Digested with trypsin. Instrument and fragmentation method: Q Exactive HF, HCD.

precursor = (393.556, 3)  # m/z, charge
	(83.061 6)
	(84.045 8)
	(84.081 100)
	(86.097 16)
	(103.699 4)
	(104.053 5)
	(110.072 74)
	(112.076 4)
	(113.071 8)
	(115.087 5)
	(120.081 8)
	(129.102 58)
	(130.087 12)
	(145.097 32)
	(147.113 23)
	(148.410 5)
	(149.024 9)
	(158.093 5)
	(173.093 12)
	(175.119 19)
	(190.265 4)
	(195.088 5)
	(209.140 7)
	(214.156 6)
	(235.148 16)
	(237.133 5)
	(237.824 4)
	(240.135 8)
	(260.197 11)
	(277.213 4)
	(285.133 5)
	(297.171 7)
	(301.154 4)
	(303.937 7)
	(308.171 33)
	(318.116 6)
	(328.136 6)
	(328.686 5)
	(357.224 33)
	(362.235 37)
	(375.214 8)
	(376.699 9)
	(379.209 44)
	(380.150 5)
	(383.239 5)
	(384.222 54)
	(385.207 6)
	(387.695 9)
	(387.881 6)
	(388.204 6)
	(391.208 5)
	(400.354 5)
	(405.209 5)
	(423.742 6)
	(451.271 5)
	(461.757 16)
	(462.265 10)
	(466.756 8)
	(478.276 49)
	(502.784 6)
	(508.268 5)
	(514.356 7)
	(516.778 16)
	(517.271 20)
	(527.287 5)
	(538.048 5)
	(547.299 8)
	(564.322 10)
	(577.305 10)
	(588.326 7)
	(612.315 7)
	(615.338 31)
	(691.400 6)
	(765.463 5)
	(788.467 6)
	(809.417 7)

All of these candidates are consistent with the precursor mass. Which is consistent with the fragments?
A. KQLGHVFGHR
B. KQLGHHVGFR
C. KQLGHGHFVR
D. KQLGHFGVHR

Answer: B
Matched b and y ions per candidate: 9 for A, 11 for B, 9 for C and 9 for D.

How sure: confident, 99%
Fragment ions: immonium Q-NH3 at 84.045 | immonium K-NH3 at 84.081 | immonium L/I at 86.097 | immonium H at 110.072 | b2-H2O++ at 120.081 | y1-NH3 at 158.093 | y1 at 175.119 | b2-NH3 at 240.135 | y5++ at 308.171 | y6++ at 376.699 | y3 at 379.209 | parent-NH3+++ at 387.881 | y7++ at 405.209 | y8++ at 461.757 | y4 at 478.276 | b9++ at 502.784 | y9-NH3++ at 517.271 | b5-NH3 at 547.299 | b5 at 564.322 | y5 at 615.338 | y7 at 809.417